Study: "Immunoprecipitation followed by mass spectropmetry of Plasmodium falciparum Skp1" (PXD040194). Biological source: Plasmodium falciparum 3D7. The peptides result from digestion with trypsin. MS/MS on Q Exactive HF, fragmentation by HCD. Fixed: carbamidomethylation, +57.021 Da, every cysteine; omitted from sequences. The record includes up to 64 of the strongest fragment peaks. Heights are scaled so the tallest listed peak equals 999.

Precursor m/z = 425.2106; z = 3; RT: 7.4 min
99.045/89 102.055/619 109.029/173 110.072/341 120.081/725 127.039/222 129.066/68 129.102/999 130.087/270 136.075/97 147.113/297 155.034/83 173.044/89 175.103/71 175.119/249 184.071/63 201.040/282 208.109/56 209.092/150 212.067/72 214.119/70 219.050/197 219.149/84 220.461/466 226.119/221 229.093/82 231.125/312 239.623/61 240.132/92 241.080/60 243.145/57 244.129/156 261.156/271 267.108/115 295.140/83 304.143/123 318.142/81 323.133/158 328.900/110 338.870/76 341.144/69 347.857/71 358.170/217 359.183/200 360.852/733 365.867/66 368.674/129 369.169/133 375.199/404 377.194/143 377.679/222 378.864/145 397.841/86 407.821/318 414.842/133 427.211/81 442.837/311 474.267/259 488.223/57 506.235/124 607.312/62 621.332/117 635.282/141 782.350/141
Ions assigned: 129.10 is y1-H2O; 120.08 is immonium F; 102.06 is a1; 375.20 is y3; 110.07 is immonium H; 147.11 is y1; 261.16 is y2; 130.09 is y1-NH3; 474.27 is y4; 358.17 is y3-NH3; 244.13 is y2-NH3; 377.19 is b3-H2O; 782.35 is b6-H2O; 635.28 is b5-H2O; 506.24 is b4-H2O; 621.33 is y5; 240.13 is b2-H2O; 318.14 is b5-H2O(2+); 243.15 is y2-H2O
Candidates, best first:
- EKHEEFVNNK - 0.99
Mass error: +0.1 ppm | Share of listed intensity explained: 45% | Bond coverage: 5 of 9 | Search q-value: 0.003 | Neutral mass: 1272.610 Da | Stretches of unproven order: E1-E5